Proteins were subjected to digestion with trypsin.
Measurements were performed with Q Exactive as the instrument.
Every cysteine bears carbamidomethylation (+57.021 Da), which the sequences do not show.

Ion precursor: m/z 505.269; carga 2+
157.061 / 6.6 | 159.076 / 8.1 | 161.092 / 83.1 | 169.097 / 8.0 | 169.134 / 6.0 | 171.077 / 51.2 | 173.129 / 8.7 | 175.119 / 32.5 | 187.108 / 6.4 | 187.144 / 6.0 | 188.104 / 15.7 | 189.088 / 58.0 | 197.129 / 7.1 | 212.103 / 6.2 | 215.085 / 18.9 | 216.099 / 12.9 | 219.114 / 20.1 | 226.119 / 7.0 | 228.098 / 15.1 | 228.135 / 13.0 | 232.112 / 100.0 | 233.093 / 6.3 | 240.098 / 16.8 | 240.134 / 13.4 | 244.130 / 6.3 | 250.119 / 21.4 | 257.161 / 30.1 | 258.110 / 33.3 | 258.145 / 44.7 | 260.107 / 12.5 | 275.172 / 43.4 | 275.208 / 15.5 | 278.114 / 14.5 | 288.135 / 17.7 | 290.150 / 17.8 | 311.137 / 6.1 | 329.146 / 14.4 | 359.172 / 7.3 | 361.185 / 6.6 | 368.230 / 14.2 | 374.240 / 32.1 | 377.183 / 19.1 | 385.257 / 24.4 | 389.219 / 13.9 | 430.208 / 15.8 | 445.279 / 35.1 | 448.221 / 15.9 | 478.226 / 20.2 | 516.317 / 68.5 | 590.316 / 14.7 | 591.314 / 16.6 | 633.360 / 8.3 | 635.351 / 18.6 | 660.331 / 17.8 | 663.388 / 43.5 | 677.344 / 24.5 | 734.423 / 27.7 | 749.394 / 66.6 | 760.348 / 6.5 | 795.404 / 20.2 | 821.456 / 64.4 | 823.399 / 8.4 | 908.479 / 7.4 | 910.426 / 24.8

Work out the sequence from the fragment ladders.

The precursor has m/z 505.269 and charge 2+, which gives a neutral mass of 1008.523 Da.

y series read C-terminus first; origin at water plus a proton (19.018):
y2 275.172: +256.154 = a gap that fits K + Q (order open)
y3 374.240: +99.068 = V
y4 445.279: +71.039 = A
y5 516.317: +71.038 = A
y6 663.388: +147.071 = F
y7 734.423: +71.035 = A
y8 821.456: +87.033 = S
y9 908.479: +87.023 = S
Delta (MH+ - last y): 101.05 = T

Together the steps give TSSAFAAV[256.154], with each open stretch written as its mass.

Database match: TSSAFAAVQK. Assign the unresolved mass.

QK weighs 256.154, for the gap of 256.154.
The whole peptide comes to 1008.524 Da, against 1008.523 measured.

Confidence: 99%
Fragment ions: 161.09 a2, 516.32 y5, 821.46 y8, 189.09 b2, 171.08 b2-H2O, 258.15 y2-NH3, 663.39 y6, 275.17 y2, 445.28 y4, 258.11 b3-H2O, 374.24 y3, 257.16 y2-H2O, 734.42 y7, 219.11 internal AF, 377.18 internal SAFA, 290.15 internal AFA, 329.15 b4-H2O, 389.22 internal FAAV, 228.14 internal VQ, 159.08 internal SA, 908.48 y9